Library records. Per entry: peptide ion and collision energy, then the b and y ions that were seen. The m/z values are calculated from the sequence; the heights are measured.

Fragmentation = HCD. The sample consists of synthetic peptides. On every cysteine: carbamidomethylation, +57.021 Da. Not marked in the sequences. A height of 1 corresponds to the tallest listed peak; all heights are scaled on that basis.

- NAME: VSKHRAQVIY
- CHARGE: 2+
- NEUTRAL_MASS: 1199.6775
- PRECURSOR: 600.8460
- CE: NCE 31
mz,relative abundance,ion
182.081,0.10,y1
187.108,0.04,b2
295.165,0.13,y2
315.203,0.03,b3
404.233,0.36,b7^2
443.748,0.03,y7^2
452.262,0.03,b4
453.767,1.00,b8^2
507.796,0.13,y8^2
510.309,0.97,b9^2
551.312,0.12,y9^2
608.363,0.03,b5
679.400,0.02,b6
749.430,0.06,y6
807.458,0.09,b7
886.489,0.19,y7
906.527,0.16,b8
1014.584,0.03,y8
1019.611,0.04,b9
1101.616,0.02,y9

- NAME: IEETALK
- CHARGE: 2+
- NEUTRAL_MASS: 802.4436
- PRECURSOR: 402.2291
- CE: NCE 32
mz,relative abundance,ion
147.113,0.22,y1
243.134,0.21,b2
260.197,0.29,y2
331.234,0.17,y3
372.177,0.03,b3
432.282,0.25,y4
561.324,0.51,y5
690.367,1.00,y6

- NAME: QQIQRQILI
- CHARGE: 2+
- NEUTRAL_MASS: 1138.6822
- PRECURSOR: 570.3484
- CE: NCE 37
mz,relative abundance,ion
132.102,0.24,y1
245.186,0.34,y2
257.124,0.24,b2
327.688,0.21,b5^2
370.208,0.08,b3
391.717,0.17,b6^2
448.259,0.04,b7^2
504.801,0.18,b8^2
642.430,0.29,y5
654.368,0.46,b5
770.488,0.66,y6
782.427,0.44,b6
883.572,1.00,y7
895.511,0.22,b7
1008.595,0.05,b8
1011.631,0.14,y8

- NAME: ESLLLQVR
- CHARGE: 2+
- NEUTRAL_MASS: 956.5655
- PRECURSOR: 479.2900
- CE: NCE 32
mz,relative abundance,ion
175.119,0.11,y1
217.082,0.08,b2
258.169,0.01,y4^2
274.187,0.11,y2
314.711,0.01,y5^2
330.166,0.06,b3
402.246,0.43,y3
515.330,1.00,y4
628.414,0.59,y5
741.498,0.18,y6
828.530,0.05,y7

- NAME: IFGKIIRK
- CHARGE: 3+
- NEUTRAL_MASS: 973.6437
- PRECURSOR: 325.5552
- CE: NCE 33
mz,relative abundance,ion
147.113,0.14,y1
265.195,0.04,y4^2
303.214,0.11,y2
329.242,0.06,y5^2
357.753,0.19,y6^2
416.298,0.45,y3
431.287,0.11,y7^2
446.276,0.05,b4
529.382,1.00,y4
657.477,0.15,y5
714.498,0.42,y6

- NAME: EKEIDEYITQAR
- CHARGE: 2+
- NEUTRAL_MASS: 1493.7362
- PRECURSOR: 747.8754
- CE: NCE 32
mz,relative abundance,ion
175.119,0.12,y1
246.156,0.08,y2
258.145,0.19,b2
374.215,0.10,y3
387.187,0.49,b3
475.262,0.38,y4
500.271,0.09,b4
588.346,0.31,y5
615.298,0.07,b5
683.354,0.15,y11^2
744.341,0.02,b6
751.410,0.45,y6
880.452,0.54,y7
907.404,0.02,b7
995.479,1.00,y8
1020.488,0.01,b8
1108.563,0.60,y9
1237.606,0.67,y10

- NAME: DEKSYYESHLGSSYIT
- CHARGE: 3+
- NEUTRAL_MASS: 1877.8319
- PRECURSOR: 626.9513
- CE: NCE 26
mz,relative abundance,ion
120.066,0.90,y1
233.150,0.17,y2
245.077,0.06,b2
373.172,0.03,b3
460.204,0.04,b4
570.236,0.04,b9^2
623.267,0.02,b5
655.288,0.06,b11^2
698.804,0.10,b12^2
742.320,0.49,b13^2
786.330,0.02,b6
823.852,1.00,b14^2
880.394,0.44,b15^2
915.373,0.03,b7
1002.405,0.02,b8

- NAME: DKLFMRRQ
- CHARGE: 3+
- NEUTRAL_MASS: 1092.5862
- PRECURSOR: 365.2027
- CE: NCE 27
mz,relative abundance,ion
147.076,0.02,y1
244.129,0.03,b2
295.663,0.01,y4^2
357.213,0.01,b3
369.197,0.22,y5^2
425.739,1.00,y6^2
474.266,0.02,b7^2
489.787,0.08,y7^2

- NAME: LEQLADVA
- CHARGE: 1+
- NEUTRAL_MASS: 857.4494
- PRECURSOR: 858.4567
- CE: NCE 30
mz,relative abundance,ion
189.123,0.01,y2
243.134,0.25,b2
371.193,1.00,b3
484.277,0.19,b4
555.314,0.11,b5
670.341,0.14,b6
769.409,0.04,b7

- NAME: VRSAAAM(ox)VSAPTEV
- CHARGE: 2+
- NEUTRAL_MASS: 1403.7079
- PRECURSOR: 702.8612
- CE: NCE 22
mz,relative abundance,ion
247.129,0.03,y2
445.229,0.58,y4
485.283,0.04,b5
516.266,0.09,y5
529.277,0.04,b11^2
556.320,0.05,b6
579.800,0.04,b12^2
603.298,0.06,y6
644.322,0.33,b13^2
703.356,1.00,b7
802.424,0.08,b8
889.456,0.07,b9
960.493,0.66,b10
1158.594,0.06,b12

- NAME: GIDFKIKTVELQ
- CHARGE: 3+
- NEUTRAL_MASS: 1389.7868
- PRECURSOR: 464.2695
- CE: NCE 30
mz,relative abundance,ion
147.076,1.00,y1
171.113,0.18,b2
260.160,0.19,y2
286.140,0.24,b3
389.203,0.01,y3
433.208,0.04,b4
452.269,0.03,b8^2
479.800,0.03,y8^2
501.803,0.05,b9^2
553.334,0.11,y9^2
561.303,0.19,b5
566.324,0.22,b10^2
589.319,0.02,y5
610.848,0.02,y10^2
622.866,0.13,b11^2
674.387,0.10,b6
717.414,0.05,y6
802.482,0.03,b7
830.498,0.06,y7
903.530,0.04,b8
958.593,0.02,y8
1002.598,0.03,b9
1131.641,0.22,b10

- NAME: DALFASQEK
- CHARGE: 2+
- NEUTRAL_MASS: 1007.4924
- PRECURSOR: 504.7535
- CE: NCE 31
mz,relative abundance,ion
147.113,0.08,y1
187.071,0.45,b2
276.155,0.10,y2
300.155,0.23,b3
355.179,0.02,y6^2
404.214,0.05,y3
411.721,0.02,y7^2
447.224,0.02,b4
491.246,0.30,y4
562.283,0.70,y5
709.352,1.00,y6
822.436,0.21,y7

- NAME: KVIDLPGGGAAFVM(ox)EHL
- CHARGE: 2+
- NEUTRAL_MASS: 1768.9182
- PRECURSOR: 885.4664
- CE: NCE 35
mz,relative abundance,ion
132.102,0.03,y1
228.171,0.24,b2
269.161,0.95,y2
341.255,0.79,b3
398.203,0.24,y3
454.764,0.03,b10^2
456.282,0.95,b4
545.239,0.48,y4
569.366,0.85,b5
601.287,0.27,y12^2
644.307,0.32,y5
657.829,0.05,y13^2
791.376,0.21,y6
862.413,0.13,y7
908.520,0.05,b10
979.557,0.08,b11
990.471,0.06,y9
1047.493,0.11,y10
1104.514,0.24,y11
1126.625,0.08,b12
1201.567,1.00,y12
1225.694,0.06,b13
1314.651,0.08,y13
1429.678,0.06,y14